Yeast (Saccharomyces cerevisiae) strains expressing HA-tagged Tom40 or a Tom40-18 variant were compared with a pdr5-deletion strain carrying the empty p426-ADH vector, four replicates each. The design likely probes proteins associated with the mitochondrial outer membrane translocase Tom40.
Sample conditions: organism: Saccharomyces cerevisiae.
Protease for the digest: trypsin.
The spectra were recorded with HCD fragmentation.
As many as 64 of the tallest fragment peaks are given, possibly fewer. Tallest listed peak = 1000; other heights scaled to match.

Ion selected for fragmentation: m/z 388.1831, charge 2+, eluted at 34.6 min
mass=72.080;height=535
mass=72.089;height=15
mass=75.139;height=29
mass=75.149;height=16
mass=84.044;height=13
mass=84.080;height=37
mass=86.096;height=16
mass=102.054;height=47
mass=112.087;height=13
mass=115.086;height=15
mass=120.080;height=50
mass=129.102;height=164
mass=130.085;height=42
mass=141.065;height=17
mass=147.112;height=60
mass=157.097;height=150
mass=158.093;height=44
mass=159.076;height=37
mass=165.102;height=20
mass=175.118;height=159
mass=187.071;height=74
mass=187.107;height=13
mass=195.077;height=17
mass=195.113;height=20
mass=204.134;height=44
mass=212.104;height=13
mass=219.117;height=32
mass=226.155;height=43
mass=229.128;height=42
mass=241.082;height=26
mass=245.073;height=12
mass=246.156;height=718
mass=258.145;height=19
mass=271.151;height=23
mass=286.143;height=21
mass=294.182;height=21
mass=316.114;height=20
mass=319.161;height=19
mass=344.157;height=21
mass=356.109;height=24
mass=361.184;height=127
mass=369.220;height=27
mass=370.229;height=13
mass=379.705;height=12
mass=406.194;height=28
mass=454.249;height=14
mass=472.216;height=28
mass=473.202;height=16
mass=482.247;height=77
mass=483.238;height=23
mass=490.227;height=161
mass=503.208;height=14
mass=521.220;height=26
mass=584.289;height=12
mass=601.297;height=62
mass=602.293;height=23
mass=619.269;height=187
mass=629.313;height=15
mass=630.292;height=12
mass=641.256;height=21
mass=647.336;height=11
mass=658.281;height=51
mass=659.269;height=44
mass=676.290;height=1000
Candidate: VGEEDAR
Chance of being right: 99%
Elemental formula: C30H50N10O14
Residues the ladder does not order: none
Fragment ions: 72.08 imm(V) | 84.04 imm(E-H2O) | 102.05 imm(E) | 112.09 imm(R-NH3) | 129.10 a2 | 157.10 b2 | 158.09 y1-NH3 | 159.08 internal GE-CO | 175.12 y1 | 187.07 internal GE | 229.13 y2-NH3 | 246.16 y2 | 258.15 a3 | 286.14 b3 | 316.11 internal GEE | 344.16 y3-NH3 | 361.18 y3 | 472.22 y4-H2O | 473.20 y4-NH3 | 490.23 y4 | 619.27 y5 | 658.28 y6-H2O | 659.27 y6-NH3 | 676.29 y6